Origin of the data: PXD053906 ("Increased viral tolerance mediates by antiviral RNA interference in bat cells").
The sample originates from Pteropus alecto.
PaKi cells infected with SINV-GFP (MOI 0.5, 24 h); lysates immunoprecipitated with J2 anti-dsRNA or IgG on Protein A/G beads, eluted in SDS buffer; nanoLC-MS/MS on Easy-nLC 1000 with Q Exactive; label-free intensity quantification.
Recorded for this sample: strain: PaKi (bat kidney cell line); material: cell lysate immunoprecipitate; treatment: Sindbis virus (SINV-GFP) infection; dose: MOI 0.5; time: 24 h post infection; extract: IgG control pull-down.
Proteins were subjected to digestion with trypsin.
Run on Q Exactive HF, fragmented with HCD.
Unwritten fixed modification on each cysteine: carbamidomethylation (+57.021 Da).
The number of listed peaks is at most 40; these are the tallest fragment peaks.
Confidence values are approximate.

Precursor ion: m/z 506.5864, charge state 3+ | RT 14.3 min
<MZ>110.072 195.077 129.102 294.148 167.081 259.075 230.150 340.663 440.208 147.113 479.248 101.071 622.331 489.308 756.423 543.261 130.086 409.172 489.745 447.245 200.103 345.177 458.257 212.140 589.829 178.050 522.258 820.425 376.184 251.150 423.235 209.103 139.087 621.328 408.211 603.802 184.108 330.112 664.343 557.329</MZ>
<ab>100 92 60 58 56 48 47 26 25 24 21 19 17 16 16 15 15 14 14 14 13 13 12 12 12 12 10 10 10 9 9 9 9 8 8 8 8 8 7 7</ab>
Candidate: QM(+15.99)ATLHAQVIDM(+15.99)K
Confidence in the match: secure, 99%
Modifications: oxidation on M2 and oxidation on M12 | Formula: C63H108N18O21S2 | Theoretical neutral mass: 1516.7378 Da | Mass error: -0.3 ppm | From protein: Myosin-9 (PAL_GLEAN10015410, L5KG11) | Protein positions: 1379-1391 | Protein's organism: Pteropus alecto
Fragment annotation: 147.11 (y(1)+), 294.15 (y(2)+), 409.17 (y(3)+), 522.26 (y(4)+), 621.33 (y(5)+), 820.43 (y(7)+), 479.25 (y(8)++), 129.10 (y(1)-H2O+), 130.09 (y(1)-NH3+), 230.15 (y(2)-CH4SO+), 345.18 (y(3)-CH4SO+), 557.33 (y(5)-CH4SO+), 756.42 (y(7)-CH4SO+), 447.25 (y(8)-CH4SO++), 259.08 (b(2)-NH3+), 330.11 (b(3)-NH3+), 543.26 (b(5)-H2O+), 340.66 (b(6)-H2O++), 376.18 (b(7)-H2O++), 440.21 (b(8)-H2O++), 489.75 (b(9)-H2O++), 603.80 (b(11)-H2O++), 101.07 (a(1)+), 200.10 (internal AQ), 209.10 (internal HA), 251.15 (internal LH), 423.24 (internal ATLH), 110.07 (imm(H))